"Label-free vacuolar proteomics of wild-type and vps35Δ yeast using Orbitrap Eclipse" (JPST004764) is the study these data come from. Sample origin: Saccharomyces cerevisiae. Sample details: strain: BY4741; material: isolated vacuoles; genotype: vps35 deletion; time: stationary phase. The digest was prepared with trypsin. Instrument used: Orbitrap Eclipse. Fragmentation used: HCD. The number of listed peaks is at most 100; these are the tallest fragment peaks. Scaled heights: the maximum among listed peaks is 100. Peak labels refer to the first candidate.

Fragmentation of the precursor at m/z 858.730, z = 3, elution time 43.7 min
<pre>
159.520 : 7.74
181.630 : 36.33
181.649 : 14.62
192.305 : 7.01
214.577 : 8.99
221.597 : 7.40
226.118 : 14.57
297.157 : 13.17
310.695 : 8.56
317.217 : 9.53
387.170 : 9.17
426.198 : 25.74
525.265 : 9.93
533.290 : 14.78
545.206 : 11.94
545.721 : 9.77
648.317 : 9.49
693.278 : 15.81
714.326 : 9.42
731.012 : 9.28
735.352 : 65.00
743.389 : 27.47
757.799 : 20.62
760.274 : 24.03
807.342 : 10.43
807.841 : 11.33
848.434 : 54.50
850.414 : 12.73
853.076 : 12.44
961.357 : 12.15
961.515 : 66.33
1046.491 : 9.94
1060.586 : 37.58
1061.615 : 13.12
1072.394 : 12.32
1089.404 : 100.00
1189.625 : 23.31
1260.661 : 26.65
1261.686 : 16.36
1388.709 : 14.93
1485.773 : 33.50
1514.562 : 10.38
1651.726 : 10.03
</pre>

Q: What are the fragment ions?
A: {"y3+ +GLK": 317.217, "y5+ +SE": 533.290, "y6+ +D": 648.317, "y7+ +S": 735.352, "y8+ +I": 848.434, "y9+ +L": 961.515, "y10+ +V": 1060.586, "y11+ +E": 1189.625, "y12+ +A": 1260.661, "y14+ +GA": 1388.709, "y15+ +P": 1485.773, "y15++": 743.389, "b6+": 760.274, "b9+ +SNQ": 1089.404, "b9++": 545.206, "b13++": 693.278, "b14++ +E": 757.799, "int(QP)": 226.118, "int(PGAA)": 297.157, "int(PGAAE)": 426.198, "int(PGAAEV)": 525.265}

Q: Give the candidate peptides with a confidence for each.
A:
1. ERDDEDSNQPGAAEVLISDSEGLK [firm]

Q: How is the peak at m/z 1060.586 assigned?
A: The ion y10+ gives the peak at m/z 1060.586; it corresponds to the last 10 residues (VLISDSEGLK), charge 1+.